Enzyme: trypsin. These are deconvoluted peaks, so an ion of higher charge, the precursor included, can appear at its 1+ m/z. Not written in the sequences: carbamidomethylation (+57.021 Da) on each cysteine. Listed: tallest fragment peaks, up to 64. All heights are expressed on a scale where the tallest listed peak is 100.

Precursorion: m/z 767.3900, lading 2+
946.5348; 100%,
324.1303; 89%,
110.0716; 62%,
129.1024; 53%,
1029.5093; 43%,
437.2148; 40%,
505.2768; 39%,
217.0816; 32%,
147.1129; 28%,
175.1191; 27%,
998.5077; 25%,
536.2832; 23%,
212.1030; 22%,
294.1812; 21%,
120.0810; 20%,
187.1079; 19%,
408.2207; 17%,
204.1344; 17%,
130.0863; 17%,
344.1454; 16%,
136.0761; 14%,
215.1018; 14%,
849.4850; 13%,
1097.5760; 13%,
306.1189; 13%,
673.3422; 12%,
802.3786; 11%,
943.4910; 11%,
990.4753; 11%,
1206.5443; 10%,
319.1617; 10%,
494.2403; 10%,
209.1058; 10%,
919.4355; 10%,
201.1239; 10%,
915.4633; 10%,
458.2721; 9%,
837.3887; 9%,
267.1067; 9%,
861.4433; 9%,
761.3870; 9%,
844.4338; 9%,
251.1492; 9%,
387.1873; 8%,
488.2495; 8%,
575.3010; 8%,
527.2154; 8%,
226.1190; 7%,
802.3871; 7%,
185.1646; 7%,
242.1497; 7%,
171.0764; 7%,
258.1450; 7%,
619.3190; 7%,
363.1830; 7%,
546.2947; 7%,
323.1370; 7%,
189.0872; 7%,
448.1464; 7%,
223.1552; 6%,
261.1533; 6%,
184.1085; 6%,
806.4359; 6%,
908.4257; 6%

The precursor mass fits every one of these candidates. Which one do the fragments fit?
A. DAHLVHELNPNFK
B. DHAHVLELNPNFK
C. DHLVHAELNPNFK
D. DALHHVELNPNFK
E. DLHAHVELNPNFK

Best fit: A
Count of matched b and y ions: 15 for A, 11 for B, 10 for C, 12 for D and 12 for E.

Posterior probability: 0.90
Annotated peaks:
324.13 → b3
110.07 → immonium H
129.10 → y1-H2O
1029.51 → b9
437.21 → b4
505.28 → y4
147.11 → y1
998.51 → y8
536.28 → b5
212.10 → internal-NP
294.18 → y2
120.08 → immonium F
408.22 → y3
130.09 → y1-NH3
1097.58 → y9
306.12 → b3-H2O
673.34 → b6
915.46 → b8
267.11 → internal-HE
861.44 → y7
251.15 → internal-HL
488.25 → y4-NH3
802.39 → b7
619.32 → y5
223.16 → internal-HL-CO
184.11 → internal-NP-CO